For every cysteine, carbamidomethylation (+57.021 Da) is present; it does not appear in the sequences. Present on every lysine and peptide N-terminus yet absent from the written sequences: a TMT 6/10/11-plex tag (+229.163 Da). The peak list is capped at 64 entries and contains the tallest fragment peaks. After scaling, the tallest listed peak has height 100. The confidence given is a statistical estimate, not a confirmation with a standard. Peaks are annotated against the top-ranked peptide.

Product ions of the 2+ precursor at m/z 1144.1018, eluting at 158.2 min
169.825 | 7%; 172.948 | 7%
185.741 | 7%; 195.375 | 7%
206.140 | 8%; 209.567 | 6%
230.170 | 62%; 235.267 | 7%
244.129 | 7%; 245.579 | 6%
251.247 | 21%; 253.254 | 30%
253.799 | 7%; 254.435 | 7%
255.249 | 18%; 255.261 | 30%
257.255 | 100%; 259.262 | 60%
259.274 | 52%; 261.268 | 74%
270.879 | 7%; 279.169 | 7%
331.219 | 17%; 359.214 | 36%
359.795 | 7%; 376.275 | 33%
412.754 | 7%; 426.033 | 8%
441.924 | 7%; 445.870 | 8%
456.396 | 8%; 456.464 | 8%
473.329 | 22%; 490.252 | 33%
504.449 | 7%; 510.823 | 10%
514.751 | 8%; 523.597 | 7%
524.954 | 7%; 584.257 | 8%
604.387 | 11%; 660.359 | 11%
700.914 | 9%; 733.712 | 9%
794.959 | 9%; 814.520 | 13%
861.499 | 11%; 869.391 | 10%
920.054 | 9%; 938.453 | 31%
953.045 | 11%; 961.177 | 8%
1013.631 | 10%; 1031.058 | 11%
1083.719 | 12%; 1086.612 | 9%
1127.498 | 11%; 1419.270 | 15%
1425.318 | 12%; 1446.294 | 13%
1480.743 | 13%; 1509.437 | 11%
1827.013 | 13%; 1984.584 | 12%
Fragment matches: 376.275 [y1+], 604.387 [y3+], 814.520 [y5+], 359.214 [b1+], 490.252 [b2+], 660.359 [b4+], 938.453 [b6+], 331.219 [a1+], 230.170 [whole tag]
Sequences that fit: {"EMIGYDAATYEPLLDK": "90%"}
Mods: only the fixed ones
Formula: C98[13C]8H165N19[15N]2O32S
Theoretical neutral mass: 2286.1859 Da
Share of listed intensity explained: 23%
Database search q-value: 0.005
Stretches of unproven order: I3-G4, Y5-D6, A7-E11, P12-L13, L14-D15

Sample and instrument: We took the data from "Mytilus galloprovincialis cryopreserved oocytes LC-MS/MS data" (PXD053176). The sample was taken from Mytilus galloprovincialis. The protease used was trypsin. The data come from LTQ Orbitrap Elite.